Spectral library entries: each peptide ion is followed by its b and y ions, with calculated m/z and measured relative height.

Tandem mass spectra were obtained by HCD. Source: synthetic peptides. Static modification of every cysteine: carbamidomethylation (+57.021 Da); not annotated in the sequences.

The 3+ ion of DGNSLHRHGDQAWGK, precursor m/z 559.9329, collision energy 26
(147.113, 226) (y(1))
(173.056, 113) (b(2))
(204.134, 415) (y(2))
(287.099, 113) (b(3))
(374.131, 151) (b(4))
(390.214, 113) (y(3))
(390.691, 113) (b(7)++)
(449.712, 151) (y(8)++)
(459.220, 302) (b(8)++)
(461.251, 38) (y(4))
(487.731, 94) (b(9)++)
(527.763, 340) (y(9)++)
(545.245, 415) (b(10)++)
(589.309, 170) (y(5))
(596.292, 999) (y(10)++)
(609.274, 170) (b(11)++)
(624.274, 113) (b(6))
(644.792, 509) (b(12)++)
(652.834, 283) (y(11)++)
(696.350, 604) (y(12)++)
(704.336, 38) (y(6))
(737.832, 377) (b(13)++)
(753.371, 151) (y(13)++)
(761.358, 264) (y(7))
(766.343, 641) (b(14)++)
(780.375, 113) (b(7))
(781.882, 38) (y(14)++)
(898.417, 94) (y(8))

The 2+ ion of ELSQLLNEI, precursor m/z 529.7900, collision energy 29
(132.102, 799) (y(1))
(243.134, 999) (b(2))
(375.187, 190) (y(3))
(571.309, 320) (b(5))
(684.393, 400) (b(6))
(798.436, 420) (b(7))
(927.478, 420) (b(8))

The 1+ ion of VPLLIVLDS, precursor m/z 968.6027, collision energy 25
(197.128, 20) (b(2))
(310.213, 80) (b(3))
(334.161, 20) (y(3))
(423.297, 390) (b(4))
(433.229, 20) (y(4))
(536.381, 999) (b(5))
(546.313, 40) (y(5))
(635.449, 879) (b(6))
(659.397, 30) (y(6))
(748.533, 340) (b(7))
(863.560, 330) (b(8))
(869.534, 30) (y(8))

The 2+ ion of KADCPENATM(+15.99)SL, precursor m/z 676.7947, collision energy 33
(132.102, 290) (y(1))
(200.139, 70) (b(2))
(219.134, 999) (y(2))
(315.166, 200) (b(3))
(351.150, 70) (b(6)++)
(366.169, 370) (y(3))
(408.171, 130) (b(7)++)
(443.690, 170) (b(8)++)
(467.217, 120) (y(4))
(475.197, 450) (b(4))
(494.214, 90) (b(9)++)
(538.254, 20) (y(5))
(567.731, 70) (b(10)++)
(611.247, 20) (b(11)++)
(652.297, 20) (y(6))
(701.292, 250) (b(6))
(815.335, 260) (b(7))
(878.392, 70) (y(8))
(886.372, 340) (b(8))
(987.420, 280) (b(9))
(1134.455, 90) (b(10))
(1221.487, 10) (b(11))

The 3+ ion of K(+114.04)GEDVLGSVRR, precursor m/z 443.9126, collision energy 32
(175.119, 70) (y(1))
(287.675, 20) (y(5)++)
(344.217, 40) (y(6)++)
(393.751, 190) (y(7)++)
(451.264, 130) (y(8)++)
(515.786, 200) (y(9)++)
(544.296, 999) (y(10)++)
(574.342, 40) (y(5))
(643.305, 10) (b(5))
(687.426, 20) (y(6))

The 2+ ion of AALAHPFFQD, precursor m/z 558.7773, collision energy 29
(134.045, 250) (y(1))
(143.081, 440) (b(2))
(256.166, 120) (b(3))
(262.103, 240) (y(2))
(327.203, 30) (b(4))
(409.172, 40) (y(3))
(428.229, 100) (b(8)++)
(464.262, 480) (b(5))
(492.259, 40) (b(9)++)
(561.314, 50) (b(6))
(653.293, 270) (y(5))
(708.383, 539) (b(7))
(790.352, 30) (y(6))
(855.451, 999) (b(8))
(861.389, 150) (y(7))
(974.473, 300) (y(8))
(983.510, 200) (b(9))
(1045.510, 50) (y(9))

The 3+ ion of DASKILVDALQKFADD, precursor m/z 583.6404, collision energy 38
(134.045, 839) (y(1))
(187.071, 699) (b(2))
(249.072, 729) (y(2))
(274.103, 110) (b(3))
(320.109, 70) (y(3))
(402.198, 370) (b(4))
(418.711, 100) (y(7)++)
(457.253, 110) (b(9)++)
(467.177, 110) (y(4))
(515.282, 999) (b(5))
(595.272, 889) (y(5))
(628.366, 899) (b(6))
(723.331, 490) (y(6))
(727.435, 519) (b(7))
(836.415, 160) (y(7))
(842.462, 569) (b(8))
(907.452, 120) (y(8))
(913.499, 300) (b(9))
(1022.479, 90) (y(9))

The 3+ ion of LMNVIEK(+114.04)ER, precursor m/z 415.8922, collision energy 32
(175.119, 210) (y(1))
(245.132, 190) (b(2))
(304.162, 180) (y(2))
(359.175, 400) (b(3))
(394.717, 20) (y(5)++)
(444.251, 30) (y(6)++)
(458.243, 130) (b(4))
(546.299, 400) (y(3))
(571.327, 20) (b(5))
(675.342, 999) (y(4))
(788.426, 759) (y(5))
(887.495, 200) (y(6))
(1001.537, 60) (y(7))

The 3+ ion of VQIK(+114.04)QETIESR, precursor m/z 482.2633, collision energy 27
(175.119, 60) (y(1))
(228.134, 909) (b(2))
(252.642, 70) (y(4)++)
(262.151, 360) (y(2))
(292.182, 80) (b(4)++)
(303.166, 60) (y(5)++)
(341.218, 150) (b(3))
(391.194, 749) (y(3))
(420.732, 50) (b(6)++)
(431.717, 20) (y(7)++)
(471.256, 80) (b(7)++)
(504.278, 759) (y(4))
(527.798, 10) (b(8)++)
(552.786, 539) (y(8)++)
(583.356, 50) (b(4))
(592.320, 50) (b(9)++)
(605.325, 849) (y(5))
(609.328, 999) (y(9)++)
(673.357, 80) (y(10)++)
(711.415, 60) (b(5))
(734.368, 480) (y(6))
(840.457, 40) (b(6))
(862.427, 390) (y(7))
(941.505, 50) (b(7))
(1104.564, 30) (y(8))

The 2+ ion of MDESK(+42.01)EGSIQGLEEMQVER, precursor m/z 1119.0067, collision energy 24
(175.119, 70) (y(1))
(304.162, 230) (y(2))
(403.230, 200) (y(3))
(531.289, 220) (y(4))
(633.255, 110) (b(5))
(662.329, 210) (y(5))
(762.297, 260) (b(6))
(791.372, 300) (y(6))
(887.936, 120) (y(15)++)
(920.414, 500) (y(7))
(931.452, 90) (y(16)++)
(1019.435, 120) (b(9))
(1033.498, 120) (y(8))
(1090.520, 999) (y(9))
(1147.494, 130) (b(10))
(1218.578, 859) (y(10))
(1331.662, 420) (y(11))
(1418.694, 90) (y(12))
(1475.716, 589) (y(13))
(1604.758, 360) (y(14))

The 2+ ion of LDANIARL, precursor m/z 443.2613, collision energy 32
(132.102, 20) (y(1))
(229.118, 519) (b(2))
(288.203, 80) (y(2))
(300.155, 50) (b(3))
(359.240, 460) (y(3))
(414.198, 70) (b(4))
(472.324, 320) (y(4))
(586.367, 390) (y(5))
(657.404, 999) (y(6))
(754.421, 40) (b(7))
(772.431, 829) (y(7))

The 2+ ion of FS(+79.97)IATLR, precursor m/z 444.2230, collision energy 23
(175.119, 70) (y(1))
(287.190, 40) (y(5)++)
(288.203, 70) (y(2))
(315.074, 310) (b(2))
(389.251, 330) (y(3))
(428.158, 20) (b(3))
(460.288, 999) (y(4))
(499.195, 30) (b(4))
(573.372, 539) (y(5))
(740.370, 290) (y(6))

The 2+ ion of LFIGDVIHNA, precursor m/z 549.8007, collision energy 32
(204.098, 60) (y(2))
(261.160, 999) (b(2))
(341.157, 869) (y(3))
(374.244, 30) (b(3))
(419.725, 40) (y(8)++)
(431.265, 10) (b(4))
(454.241, 190) (y(4))
(553.309, 120) (y(5))
(645.361, 10) (b(6))
(668.336, 120) (y(6))
(725.358, 839) (y(7))
(838.442, 789) (y(8))
(985.510, 120) (y(9))

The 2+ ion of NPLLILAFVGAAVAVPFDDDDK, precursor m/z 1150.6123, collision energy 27
(212.103, 70) (b(2))
(325.187, 100) (b(3))
(438.271, 170) (b(4))
(551.355, 180) (b(5))
(664.439, 120) (b(6))
(735.476, 310) (b(7))
(851.342, 999) (y(7))
(882.545, 210) (b(8))
(950.410, 180) (y(8))
(981.613, 220) (b(9))
(1021.447, 230) (y(9))
(1038.635, 50) (b(10))
(1109.672, 120) (b(11))
(1180.709, 130) (b(12))
(1191.553, 110) (y(11))
(1262.590, 150) (y(12))
(1279.777, 70) (b(13))
(1319.611, 430) (y(13))
(1350.814, 50) (b(14))
(1418.680, 170) (y(14))
(1565.748, 160) (y(15))
(1636.785, 130) (y(16))
(1749.869, 170) (y(17))